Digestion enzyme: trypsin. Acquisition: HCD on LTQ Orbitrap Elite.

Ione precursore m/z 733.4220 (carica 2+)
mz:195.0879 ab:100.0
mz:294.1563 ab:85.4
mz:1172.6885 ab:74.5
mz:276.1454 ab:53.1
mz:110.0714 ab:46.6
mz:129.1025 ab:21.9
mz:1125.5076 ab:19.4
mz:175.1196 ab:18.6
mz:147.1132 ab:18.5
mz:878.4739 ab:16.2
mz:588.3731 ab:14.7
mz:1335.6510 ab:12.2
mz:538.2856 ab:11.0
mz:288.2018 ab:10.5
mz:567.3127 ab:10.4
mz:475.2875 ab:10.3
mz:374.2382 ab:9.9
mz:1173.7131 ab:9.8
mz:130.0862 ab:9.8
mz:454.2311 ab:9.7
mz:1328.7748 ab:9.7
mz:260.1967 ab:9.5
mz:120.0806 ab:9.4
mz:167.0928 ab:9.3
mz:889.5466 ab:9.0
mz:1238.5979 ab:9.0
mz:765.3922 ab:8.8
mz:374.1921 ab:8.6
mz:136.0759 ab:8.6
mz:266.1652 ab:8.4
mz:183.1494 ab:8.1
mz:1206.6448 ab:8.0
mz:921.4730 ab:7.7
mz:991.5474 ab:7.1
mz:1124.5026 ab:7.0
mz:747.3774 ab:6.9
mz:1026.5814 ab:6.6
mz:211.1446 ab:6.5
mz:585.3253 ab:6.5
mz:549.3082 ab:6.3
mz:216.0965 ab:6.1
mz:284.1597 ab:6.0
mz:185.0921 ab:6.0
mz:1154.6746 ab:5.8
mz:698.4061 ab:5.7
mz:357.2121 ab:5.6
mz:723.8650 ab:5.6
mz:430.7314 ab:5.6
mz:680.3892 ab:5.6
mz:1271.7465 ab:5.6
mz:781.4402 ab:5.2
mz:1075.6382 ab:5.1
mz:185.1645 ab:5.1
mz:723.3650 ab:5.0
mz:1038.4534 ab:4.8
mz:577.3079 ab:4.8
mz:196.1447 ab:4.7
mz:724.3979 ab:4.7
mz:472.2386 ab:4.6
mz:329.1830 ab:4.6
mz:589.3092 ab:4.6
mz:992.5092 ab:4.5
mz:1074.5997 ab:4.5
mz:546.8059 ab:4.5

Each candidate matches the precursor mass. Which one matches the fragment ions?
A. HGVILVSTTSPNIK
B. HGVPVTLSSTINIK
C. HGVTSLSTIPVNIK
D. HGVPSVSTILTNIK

HGVPSVSTILTNIK, candidate D.

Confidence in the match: 0.99
Identified fragments: immonium H (110.0714); y1-H2O (129.1025); y1-NH3 (130.0862); y1 (147.1132); a2 (167.0928); internal PS (185.0921); b2 (195.0879); internal TN (216.0965); y2 (260.1967); a3 (266.1652); b3-H2O (276.1454); internal VPS (284.1597); b3 (294.1563); internal LTN (329.1830); y3-NH3 (357.2121); b8-H2O^2 (374.1921); y3 (374.2382); b9-H2O^2 (430.7314); internal PSVST (472.2386); y4 (475.2875); b11^2 (546.8059); b6 (577.3079); internal PSVSTI (585.3253); y5 (588.3731); b8-H2O (747.3774); b8 (765.3922); b9 (878.4739); y8 (889.5466); b10 (991.5474); b11-H2O (1074.5997); y10 (1075.6382); y11-H2O (1154.6746); y11 (1172.6885); b12 (1206.6448); y12 (1271.7465); y13 (1328.7748)